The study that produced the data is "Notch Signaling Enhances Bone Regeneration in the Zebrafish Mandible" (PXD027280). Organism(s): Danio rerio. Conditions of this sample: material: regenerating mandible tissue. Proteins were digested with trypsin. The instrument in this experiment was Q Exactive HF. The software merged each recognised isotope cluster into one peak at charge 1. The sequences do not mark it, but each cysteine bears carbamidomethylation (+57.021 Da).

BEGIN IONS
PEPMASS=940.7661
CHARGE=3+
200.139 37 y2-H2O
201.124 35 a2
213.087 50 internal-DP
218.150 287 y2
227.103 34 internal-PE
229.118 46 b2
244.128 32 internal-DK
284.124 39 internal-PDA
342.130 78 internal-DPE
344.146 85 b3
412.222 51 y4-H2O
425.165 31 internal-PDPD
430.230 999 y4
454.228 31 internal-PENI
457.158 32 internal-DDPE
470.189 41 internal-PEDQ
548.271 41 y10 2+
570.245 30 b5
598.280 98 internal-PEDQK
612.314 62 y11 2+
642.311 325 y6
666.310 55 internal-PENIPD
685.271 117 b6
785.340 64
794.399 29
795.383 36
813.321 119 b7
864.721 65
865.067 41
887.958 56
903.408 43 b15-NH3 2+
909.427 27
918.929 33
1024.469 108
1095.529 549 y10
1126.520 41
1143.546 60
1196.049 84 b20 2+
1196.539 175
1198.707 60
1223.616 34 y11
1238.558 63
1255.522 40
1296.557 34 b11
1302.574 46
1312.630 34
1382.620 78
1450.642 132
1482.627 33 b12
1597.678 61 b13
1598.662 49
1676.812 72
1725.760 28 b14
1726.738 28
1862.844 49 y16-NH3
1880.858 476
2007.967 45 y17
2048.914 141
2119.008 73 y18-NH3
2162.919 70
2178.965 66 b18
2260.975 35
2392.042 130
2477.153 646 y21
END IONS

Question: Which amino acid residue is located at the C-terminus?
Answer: It is lysine (K).

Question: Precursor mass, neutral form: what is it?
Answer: 2819.276 Da [(m/z − 1.00728) × 3].

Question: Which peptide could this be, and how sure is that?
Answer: IDDPEDQKPEEWDKPENIPDPDAK - 0.99